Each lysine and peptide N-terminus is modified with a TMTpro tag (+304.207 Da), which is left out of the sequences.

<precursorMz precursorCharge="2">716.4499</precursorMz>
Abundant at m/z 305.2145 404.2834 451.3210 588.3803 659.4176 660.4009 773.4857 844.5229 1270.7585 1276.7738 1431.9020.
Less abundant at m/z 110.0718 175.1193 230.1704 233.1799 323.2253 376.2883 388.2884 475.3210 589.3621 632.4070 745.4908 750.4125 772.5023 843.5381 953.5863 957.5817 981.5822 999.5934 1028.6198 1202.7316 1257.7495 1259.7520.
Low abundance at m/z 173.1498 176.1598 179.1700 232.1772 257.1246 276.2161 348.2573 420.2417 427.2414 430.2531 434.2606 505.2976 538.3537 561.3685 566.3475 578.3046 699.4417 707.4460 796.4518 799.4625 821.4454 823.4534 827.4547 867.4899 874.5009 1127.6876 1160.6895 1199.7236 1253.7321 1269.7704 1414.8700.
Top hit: VANALAHK
Probability: 0.99
PTMs: only the fixed ones; Chemical formula: C52[13C]14H112N14[15N]4O16; Matched intensity: 63%; Bond coverage: 7 of 7; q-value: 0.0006; Neutral mass: 1430.885 Da; Termini: one end was not made by the enzyme
Peak assignments:
- 451.3210: y1+
- 588.3803: y2+
- 659.4176: y3+
- 772.5023: y4+
- 843.5381: y5+
- 957.5817: y6+
- 1028.6198: y7+
- 404.2834: b1+
- 475.3210: b2+
- 589.3621: b3+
- 660.4009: b4+
- 773.4857: b5+
- 844.5229: b6+
- 981.5822: b7+
- 376.2883: a1+
- 561.3685: a3+
- 632.4070: a4+
- 745.4908: a5+
- 953.5863: a7+
- 707.4460: precursor-H2O++
- 1431.9020: precursor+
- 257.1246: int ANA
- 110.0718: imm H
- 305.2145: tag ion

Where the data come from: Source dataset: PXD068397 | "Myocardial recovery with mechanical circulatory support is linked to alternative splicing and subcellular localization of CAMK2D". Source species: Homo sapiens. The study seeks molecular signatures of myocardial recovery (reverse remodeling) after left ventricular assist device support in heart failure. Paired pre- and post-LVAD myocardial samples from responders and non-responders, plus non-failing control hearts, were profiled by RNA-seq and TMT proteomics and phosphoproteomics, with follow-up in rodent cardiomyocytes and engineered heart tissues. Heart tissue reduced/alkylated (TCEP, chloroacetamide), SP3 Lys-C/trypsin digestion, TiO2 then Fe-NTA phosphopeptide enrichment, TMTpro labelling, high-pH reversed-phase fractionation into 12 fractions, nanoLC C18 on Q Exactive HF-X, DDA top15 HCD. Digestion was done with trypsin. Spectra from Q Exactive HF-X. Note that fragments of known charge are reported as if singly charged.